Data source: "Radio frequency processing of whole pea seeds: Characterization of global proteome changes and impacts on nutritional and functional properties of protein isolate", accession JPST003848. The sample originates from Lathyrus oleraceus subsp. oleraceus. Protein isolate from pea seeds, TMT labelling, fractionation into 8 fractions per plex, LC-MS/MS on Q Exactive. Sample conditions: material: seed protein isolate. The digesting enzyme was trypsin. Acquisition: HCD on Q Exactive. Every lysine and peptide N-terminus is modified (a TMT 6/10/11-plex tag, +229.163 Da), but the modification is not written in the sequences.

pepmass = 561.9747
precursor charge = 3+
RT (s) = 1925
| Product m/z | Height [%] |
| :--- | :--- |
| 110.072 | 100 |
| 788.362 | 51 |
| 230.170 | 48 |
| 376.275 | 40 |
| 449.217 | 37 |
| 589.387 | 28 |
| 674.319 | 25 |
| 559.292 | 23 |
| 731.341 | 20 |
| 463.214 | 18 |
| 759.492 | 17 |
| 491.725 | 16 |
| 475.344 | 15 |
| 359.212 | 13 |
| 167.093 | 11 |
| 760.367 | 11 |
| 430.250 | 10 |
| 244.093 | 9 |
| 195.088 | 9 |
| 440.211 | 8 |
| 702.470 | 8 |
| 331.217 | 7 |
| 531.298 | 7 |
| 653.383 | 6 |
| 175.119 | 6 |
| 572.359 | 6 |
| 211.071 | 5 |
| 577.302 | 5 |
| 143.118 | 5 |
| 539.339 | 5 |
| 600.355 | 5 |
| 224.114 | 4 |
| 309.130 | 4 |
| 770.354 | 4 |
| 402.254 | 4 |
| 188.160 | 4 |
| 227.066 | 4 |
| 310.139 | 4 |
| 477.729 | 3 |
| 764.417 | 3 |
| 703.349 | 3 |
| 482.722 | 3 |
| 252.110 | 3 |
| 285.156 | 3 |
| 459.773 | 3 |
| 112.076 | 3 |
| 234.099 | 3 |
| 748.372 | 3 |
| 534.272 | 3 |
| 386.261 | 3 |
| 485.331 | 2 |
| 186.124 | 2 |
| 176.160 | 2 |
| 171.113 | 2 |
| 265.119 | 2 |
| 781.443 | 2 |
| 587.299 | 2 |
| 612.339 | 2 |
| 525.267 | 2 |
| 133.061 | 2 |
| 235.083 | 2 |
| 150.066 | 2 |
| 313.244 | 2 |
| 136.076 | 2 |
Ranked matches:
1) EAEN(+0.98)GGHGINVK (secure, 99%)
Formula: C66[13C]8H120N18[15N]2O24 | Calculated monoisotopic mass: 1682.8993 Da | Mass error: +1.7 ppm | Intensity explained: 77% | Bonds covered: 11 of 11 | Protein: Uncharacterized protein (KIW84_032973, A0A9D4XWD7) | Protein positions: 216-227 | Organism: Pisum sativum | Precursor neutral mass: 1682.902 Da | Order not shown by the fragments: none
Explained peaks: 110.072 immonium H; 143.118 int. GI-CO; 167.093 int. GH-CO; 171.113 int. GI; 195.088 int. GH; 230.170 tag ion; 252.110 int. GGH; 285.156 int. GIN; 309.130 int. GGHG; 331.217 a1; 359.212 b1; 376.275 y1; 402.254 a2; 430.250 b2; 463.214 b7(2+); 475.344 y2; 482.722 b8-H2O(2+); 491.725 b8(2+); 531.298 a3; 559.292 b3; 572.359 y3-NH3; 589.387 y3; 674.319 b4; 702.470 y4; 703.349 a5; 731.341 b5; 759.492 y5; 760.367 a6; 770.354 b6-H2O; 788.362 b6